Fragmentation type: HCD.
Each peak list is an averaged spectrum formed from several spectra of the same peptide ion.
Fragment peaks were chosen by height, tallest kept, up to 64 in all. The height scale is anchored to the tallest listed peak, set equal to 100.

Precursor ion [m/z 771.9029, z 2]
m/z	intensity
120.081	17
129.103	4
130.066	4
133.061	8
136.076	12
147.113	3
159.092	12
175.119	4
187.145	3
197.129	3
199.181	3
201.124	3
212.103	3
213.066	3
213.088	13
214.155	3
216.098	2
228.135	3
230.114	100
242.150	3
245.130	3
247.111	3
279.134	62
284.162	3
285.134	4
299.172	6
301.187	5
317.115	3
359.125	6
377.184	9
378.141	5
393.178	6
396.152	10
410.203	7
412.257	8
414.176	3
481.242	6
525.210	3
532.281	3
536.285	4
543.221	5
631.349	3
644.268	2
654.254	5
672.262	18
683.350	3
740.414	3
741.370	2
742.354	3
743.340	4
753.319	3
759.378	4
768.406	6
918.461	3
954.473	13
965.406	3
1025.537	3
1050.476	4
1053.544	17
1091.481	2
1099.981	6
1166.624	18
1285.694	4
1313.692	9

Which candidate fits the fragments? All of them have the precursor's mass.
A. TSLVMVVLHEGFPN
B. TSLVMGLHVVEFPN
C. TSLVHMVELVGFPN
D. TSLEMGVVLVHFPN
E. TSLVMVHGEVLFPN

(E)
Matched b and y fragment ions: 7 for A, 7 for B, 6 for C, 5 for D and 10 for E.

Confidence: high, 99%
Peak assignments:
120.081 imm F
133.061 y1
201.124 int SL
212.103 y2-H2O
213.088 y2-NH3
230.114 y2
245.130 int FP
284.162 b3-H2O
377.184 y3
532.281 b5
631.349 b6
740.414 a7
768.406 b7
954.473 b9
1025.537 a10
1053.544 b10
1166.624 b11
1285.694 a12
1313.692 b12